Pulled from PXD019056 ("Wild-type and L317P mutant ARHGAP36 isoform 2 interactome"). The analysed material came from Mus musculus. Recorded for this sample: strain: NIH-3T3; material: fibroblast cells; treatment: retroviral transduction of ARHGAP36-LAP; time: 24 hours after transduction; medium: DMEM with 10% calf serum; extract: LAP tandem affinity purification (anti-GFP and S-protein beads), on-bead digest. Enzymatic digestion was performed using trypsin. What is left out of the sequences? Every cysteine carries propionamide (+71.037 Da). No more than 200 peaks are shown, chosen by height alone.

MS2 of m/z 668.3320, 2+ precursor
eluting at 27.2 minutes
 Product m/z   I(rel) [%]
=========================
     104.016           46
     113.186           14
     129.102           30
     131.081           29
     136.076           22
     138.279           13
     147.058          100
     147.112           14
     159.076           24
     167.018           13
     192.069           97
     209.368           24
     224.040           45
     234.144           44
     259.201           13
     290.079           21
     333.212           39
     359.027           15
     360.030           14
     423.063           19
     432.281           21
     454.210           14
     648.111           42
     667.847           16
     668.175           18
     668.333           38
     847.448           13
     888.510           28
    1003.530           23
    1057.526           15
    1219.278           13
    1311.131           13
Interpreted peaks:
147.11 y1 +K
234.14 y2 +S
333.21 y3 +V
432.28 y4 +V
888.51 y9
1003.53 y10 +D
159.08 b2 +SA
129.10 y1-18
131.08 a2
668.33 prec(2+)
Best match: SACDTGNLAVVSK
Confidence in the match: 0.99
Formula: C54H94N16O21S; Theoretical neutral mass: 1334.6500 Da; Mass error: -0.4 ppm; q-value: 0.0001; Source protein: Transcriptional repressor NF-X1 (Nfx1, B1AY10); Species: Mus musculus; Measured neutral mass: 1334.649 Da; Residues the ladder does not order: S1-A2, T5-A9